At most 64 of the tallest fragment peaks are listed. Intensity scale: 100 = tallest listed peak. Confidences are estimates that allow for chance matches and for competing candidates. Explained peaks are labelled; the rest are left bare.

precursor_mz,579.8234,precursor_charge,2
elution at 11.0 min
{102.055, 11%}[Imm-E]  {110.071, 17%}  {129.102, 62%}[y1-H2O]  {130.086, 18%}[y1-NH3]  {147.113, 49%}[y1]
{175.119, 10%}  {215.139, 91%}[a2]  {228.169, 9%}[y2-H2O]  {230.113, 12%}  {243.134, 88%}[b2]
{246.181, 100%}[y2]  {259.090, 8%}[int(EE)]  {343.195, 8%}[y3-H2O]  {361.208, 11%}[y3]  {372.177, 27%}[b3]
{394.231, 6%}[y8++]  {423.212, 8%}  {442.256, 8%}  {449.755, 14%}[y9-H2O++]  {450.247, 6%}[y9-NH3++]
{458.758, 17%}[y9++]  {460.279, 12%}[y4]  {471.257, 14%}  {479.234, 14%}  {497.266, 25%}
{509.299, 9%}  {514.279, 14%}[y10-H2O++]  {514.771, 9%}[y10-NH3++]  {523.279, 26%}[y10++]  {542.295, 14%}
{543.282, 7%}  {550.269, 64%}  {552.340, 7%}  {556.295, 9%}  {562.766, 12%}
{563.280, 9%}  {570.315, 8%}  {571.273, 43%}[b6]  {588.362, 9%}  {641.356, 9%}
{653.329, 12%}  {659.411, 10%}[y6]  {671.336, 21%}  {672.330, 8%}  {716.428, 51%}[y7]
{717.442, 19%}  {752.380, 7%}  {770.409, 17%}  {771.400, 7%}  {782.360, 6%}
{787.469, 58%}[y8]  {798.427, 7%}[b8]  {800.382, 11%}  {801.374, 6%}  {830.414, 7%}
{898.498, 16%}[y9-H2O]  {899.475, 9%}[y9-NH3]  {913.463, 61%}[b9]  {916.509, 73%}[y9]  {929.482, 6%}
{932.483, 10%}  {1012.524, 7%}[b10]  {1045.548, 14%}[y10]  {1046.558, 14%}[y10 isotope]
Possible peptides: {"LEEAGAKVDVK": "secure, 99%"}
PTMs: none | Elemental formula: C50H87N13O18 | Calculated monoisotopic mass: 1157.6292 Da | Explained intensity: 70% | Bonds covered: 10 of 10 | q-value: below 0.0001 | Protein: Large ribosomal subunit protein bL12 (rplL, B2UQY3) | Location: 114-124 | Neutral mass: 1157.632 Da | Order not fixed by the main ion series: none

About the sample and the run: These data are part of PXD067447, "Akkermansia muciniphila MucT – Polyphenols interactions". The analysed material came from Akkermansia muciniphila ATCC BAA-835. Conditions of this sample: strain: MucT (ATCC BAA-835); material: cells; medium: basal medium; treatment: vehicle control; time: 12 h. Enzyme: trypsin. The mass spectrometer used was Orbitrap Exploris 480, with HCD as the fragmentation method.